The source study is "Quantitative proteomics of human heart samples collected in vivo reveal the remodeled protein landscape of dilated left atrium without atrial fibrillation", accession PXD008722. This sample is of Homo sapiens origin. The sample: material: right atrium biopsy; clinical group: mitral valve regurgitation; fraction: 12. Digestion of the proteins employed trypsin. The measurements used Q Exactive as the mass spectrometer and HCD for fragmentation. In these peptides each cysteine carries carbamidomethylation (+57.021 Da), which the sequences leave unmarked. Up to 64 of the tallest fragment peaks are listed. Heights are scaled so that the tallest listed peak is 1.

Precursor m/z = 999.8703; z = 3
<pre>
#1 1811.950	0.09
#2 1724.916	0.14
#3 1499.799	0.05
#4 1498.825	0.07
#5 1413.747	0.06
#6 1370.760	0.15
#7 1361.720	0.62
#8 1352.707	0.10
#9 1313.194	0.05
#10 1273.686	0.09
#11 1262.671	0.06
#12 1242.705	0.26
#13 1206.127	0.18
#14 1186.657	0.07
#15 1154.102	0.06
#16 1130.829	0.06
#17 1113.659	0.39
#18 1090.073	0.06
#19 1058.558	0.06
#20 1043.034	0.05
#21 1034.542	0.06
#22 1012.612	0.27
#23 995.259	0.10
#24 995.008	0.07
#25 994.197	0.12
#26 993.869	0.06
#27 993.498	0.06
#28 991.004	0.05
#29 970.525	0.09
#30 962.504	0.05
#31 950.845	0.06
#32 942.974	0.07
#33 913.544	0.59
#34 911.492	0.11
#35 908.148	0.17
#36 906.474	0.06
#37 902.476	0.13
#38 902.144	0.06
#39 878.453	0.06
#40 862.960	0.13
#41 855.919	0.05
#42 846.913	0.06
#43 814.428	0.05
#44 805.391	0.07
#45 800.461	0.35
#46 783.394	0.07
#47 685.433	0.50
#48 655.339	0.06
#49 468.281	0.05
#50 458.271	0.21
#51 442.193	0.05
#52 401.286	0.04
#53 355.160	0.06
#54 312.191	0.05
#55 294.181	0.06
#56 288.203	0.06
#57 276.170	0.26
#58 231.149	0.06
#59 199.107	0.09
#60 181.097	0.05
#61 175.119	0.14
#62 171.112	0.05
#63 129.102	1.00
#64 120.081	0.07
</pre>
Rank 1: FKPTLSQQQKSPEQQETVLDGNLIIR
Match confidence: 99%
Modifications: none; Calculated mass: 2996.5931 Da; Precursor mass error: -1.3 ppm; Intensity explained: 69%; Bond coverage: 19 of 25; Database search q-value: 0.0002; Species: Homo sapiens; Measured neutral mass: 2996.589 Da; Order not fixed by the main ion series: S6-Q9, P12-E13, G21-L23
Peaks accounted for: [(1361.720, "y24^2"), (913.544, "y8"), (685.433, "y6"), (1113.659, "y10"), (800.461, "y7"), (1012.612, "y9"), (276.170, "b2"), (1242.705, "y11"), (1206.127, "y21^2"), (908.148, "y24^3"), (175.119, "y1"), (1724.916, "y15"), (862.960, "y15^2"), (994.197, "prec-NH3^3"), (1273.686, "b11"), (199.107, "internal PT"), (1811.950, "y16"), (970.525, "y17^2"), (120.081, "immonium F"), (942.974, "b16^2"), (1498.825, "y13"), (1186.657, "b10"), (878.453, "b15^2"), (1262.671, "y22^2"), (288.203, "y2"), (1154.102, "y20-NH3^2"), (355.160, "internal PEQ"), (1058.558, "b9"), (655.339, "internal PTLSQQ"), (950.845, "y25^3"), (294.181, "b5^2"), (993.869, "prec-H2O^3"), (1090.073, "y19-NH3^2"), (993.498, "b17^2"), (906.474, "y16^2"), (1313.194, "y23^2"), (171.112, "internal PT-CO"), (814.428, "b14^2"), (181.097, "internal PT-H2O"), (1043.034, "b18^2"), (442.193, "internal SPEQ"), (312.191, "internal PTL"), (401.286, "y3")]